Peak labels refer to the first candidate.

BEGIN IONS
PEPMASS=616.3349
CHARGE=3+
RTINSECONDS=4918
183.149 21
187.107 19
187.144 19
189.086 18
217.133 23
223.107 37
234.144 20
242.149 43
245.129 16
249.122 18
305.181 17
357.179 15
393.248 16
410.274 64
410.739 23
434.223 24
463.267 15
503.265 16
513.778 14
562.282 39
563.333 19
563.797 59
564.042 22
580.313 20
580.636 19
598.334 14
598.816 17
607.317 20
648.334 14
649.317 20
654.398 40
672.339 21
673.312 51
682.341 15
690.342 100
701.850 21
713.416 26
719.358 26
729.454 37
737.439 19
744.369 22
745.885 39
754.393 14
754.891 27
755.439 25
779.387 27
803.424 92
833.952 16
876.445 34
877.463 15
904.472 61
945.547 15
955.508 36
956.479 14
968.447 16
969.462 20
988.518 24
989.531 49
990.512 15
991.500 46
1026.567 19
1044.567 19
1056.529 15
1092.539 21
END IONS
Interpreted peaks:
y2: 234.144
y3: 305.181
y4: 434.223
y5: 562.282
y6: 690.342
y7: 803.424
y8: 904.472
y9: 991.500
y10: 1092.539
y13 2+: 719.358
b4: 410.274
b6: 654.398
b7: 755.439
b10: 1044.567
y6-H2O: 672.339
y6-NH3: 673.312
b4-NH3: 393.248
b7-H2O: 737.439
b9-H2O 2+: 463.267
b10-H2O: 1026.567
b10-H2O 2+: 513.778
int. TS: 189.086
int. PF-CO: 217.133
int. LQ: 242.149
int. PF: 245.129
int. FT: 249.122
Peptide: KAPIPFTTSTLQQEASK, high
PTMs: none | Molecular formula: C82H135N21O27 | Precursor error: -0.4 ppm | Intensity explained: 50% | Cleavages seen: 11 of 16 | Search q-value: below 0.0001

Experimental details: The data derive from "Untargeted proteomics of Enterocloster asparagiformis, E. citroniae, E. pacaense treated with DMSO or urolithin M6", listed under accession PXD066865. Sample details: material: cell lysate; treatment: vehicle (DMSO); time: 4 h. Digestion protease: trypsin. MS instrument: Orbitrap Fusion.